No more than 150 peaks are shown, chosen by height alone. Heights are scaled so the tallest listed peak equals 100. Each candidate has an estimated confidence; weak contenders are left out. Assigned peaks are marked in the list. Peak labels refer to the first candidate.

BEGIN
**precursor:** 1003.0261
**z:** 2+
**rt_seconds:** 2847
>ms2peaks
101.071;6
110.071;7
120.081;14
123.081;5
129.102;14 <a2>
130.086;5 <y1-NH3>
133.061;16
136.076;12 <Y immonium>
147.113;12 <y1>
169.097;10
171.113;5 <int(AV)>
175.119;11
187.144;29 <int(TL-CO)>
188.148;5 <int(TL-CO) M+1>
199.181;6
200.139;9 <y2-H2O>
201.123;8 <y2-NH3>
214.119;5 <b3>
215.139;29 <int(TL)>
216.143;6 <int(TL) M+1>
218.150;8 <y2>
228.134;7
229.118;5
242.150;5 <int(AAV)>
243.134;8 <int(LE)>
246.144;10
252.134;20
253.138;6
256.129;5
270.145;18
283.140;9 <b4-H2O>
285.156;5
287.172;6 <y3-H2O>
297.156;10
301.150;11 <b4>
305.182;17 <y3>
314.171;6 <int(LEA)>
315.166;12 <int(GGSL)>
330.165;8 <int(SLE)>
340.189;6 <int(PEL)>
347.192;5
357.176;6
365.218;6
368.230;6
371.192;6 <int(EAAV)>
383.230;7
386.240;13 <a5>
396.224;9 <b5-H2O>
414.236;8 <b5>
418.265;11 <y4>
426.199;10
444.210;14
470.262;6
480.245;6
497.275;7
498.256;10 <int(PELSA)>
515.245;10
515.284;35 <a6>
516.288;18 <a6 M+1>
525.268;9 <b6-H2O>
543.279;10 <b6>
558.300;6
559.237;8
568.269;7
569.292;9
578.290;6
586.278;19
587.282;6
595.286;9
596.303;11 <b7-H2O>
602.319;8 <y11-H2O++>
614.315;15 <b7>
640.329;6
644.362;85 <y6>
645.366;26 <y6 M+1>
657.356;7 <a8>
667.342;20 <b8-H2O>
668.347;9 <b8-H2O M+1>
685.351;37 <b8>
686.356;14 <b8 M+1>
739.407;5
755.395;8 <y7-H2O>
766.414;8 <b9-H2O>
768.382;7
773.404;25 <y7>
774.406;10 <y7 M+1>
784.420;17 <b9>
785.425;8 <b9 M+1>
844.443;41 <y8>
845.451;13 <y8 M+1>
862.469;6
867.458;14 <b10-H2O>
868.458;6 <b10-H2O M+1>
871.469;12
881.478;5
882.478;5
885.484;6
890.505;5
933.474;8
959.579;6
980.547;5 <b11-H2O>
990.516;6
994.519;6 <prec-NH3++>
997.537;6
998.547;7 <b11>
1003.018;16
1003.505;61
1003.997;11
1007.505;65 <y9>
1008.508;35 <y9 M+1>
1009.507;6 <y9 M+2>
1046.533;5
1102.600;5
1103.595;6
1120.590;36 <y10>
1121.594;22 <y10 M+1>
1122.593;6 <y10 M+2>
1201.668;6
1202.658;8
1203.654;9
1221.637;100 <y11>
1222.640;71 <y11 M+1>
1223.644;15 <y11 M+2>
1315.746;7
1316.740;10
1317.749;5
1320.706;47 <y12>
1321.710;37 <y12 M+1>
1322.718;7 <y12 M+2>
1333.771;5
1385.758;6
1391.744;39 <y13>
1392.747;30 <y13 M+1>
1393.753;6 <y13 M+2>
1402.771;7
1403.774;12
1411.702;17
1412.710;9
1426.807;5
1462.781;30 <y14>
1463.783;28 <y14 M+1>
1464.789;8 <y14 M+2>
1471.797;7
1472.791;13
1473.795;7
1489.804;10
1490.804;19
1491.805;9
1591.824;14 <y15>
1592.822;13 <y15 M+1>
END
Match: VGGSLEAAVTLYAEPELSAK
Confidence: firm, 99%
Modified residues: none | Error: -1.9 ppm | Intensity explained: 67%

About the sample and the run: Enzyme: trypsin. The peptide ions were fragmented by HCD; the mass spectrometer was Orbitrap Exploris 480.